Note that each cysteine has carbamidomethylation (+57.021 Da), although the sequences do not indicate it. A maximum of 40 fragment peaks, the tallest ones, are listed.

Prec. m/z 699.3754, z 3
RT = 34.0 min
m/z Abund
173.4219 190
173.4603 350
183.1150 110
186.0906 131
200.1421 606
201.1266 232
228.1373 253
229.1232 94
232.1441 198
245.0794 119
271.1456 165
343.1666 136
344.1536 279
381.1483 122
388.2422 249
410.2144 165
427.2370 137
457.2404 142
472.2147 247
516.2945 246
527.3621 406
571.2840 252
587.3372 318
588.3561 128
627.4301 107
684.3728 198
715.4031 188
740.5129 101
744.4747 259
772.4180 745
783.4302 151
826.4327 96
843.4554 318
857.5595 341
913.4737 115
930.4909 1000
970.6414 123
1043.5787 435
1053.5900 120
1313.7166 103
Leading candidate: NIDEVIVGNVLSAGQAQGVGR (confident, 99%)
Modifications: none
Calculated monoisotopic mass: 2095.1022 Da
Precursor error: +1.0 ppm
Intensity explained: 75%
Protein: Acetyl-CoA C-acetyltransferase (atoB, D5RE94)
Location: 47-67
Peptide ends: one end was not made by the enzyme
Order taken from the database: N1-I2, G8-V10, G18-V19, G20-R21
Assigned peaks: 930.4909: y10+; 772.4180: y8+; 200.1421: a2+; 1043.5787: y11+; 843.4554: y9+; 587.3372: y6+; 344.1536: int(DEV); 228.1373: b2+; 571.2840: b5+; 388.2422: y4+; 472.2147: b4+; 516.2945: y5+; 201.1266: int(LS); 232.1441: y2+; 684.3728: b6+; 715.4031: y7+; 271.1456: int(VGN); 783.4302: b7+; 457.2404: y10-NH3++; 343.1666: b3+; 186.0906: int(GQ); 1053.5900: b10+; 245.0794: int(DE); 913.4737: y10-NH3+; 183.1150: int(LS-H2O); 1313.7166: y14+; 826.4327: y9-NH3+; 229.1232: int(ID)

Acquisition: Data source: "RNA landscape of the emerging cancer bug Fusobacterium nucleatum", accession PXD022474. Material from Fusobacterium nucleatum subsp. nucleatum ATCC 23726 was analysed. Conditions of this sample: strain: ATCC 23726. Protease for the digest: trypsin. The spectra come from Orbitrap Fusion, and fragmentation was by HCD.